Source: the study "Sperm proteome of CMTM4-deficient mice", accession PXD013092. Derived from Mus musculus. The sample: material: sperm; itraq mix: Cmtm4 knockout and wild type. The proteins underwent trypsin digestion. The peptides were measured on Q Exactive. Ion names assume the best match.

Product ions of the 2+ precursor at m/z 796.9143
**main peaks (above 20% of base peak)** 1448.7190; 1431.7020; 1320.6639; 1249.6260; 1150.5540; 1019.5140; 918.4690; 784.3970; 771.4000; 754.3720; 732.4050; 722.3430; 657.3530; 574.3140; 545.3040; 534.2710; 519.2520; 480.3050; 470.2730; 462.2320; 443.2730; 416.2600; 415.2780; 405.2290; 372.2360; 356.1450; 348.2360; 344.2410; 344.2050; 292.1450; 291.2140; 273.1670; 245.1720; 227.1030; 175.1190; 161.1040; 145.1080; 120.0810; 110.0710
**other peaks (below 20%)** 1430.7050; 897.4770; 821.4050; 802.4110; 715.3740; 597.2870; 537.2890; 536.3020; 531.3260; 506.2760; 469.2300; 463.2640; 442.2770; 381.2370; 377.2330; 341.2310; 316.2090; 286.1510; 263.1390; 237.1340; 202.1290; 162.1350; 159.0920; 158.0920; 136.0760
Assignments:
ion	m/z
y1	175.1190
y3	416.2600
y4	545.3040
y6	771.4000
y7	918.4690
y8	1019.5140
y9	1150.5540
y10	1249.6260
y11	1320.6639
b1	273.1670
b2	344.2050
b3	443.2730
b4	574.3140
y1-NH3	158.0920
y2-NH3	286.1510
y6-NH3	754.3720
b5-H2O	657.3530
a1	245.1720
a2	316.2090
a3	415.2780
int(PE)	227.1030
int(PEE)	356.1450
int(PEEL)	469.2300
int(PEELQ)	597.2870
F immonium	120.0810
tag ion	145.1080
Possible sequences:
1. (itraq4)-QAVMTFPEELQR (very strong, 99%)
Molecular formula: C67[13C]3H113N18[15N]O21S | Precursor error: -0.6 ppm | Matched intensity: 52% | Bond coverage: 9 of 11 | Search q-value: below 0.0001 | Protein's organism: Mus musculus | Measured neutral mass: 1591.814 Da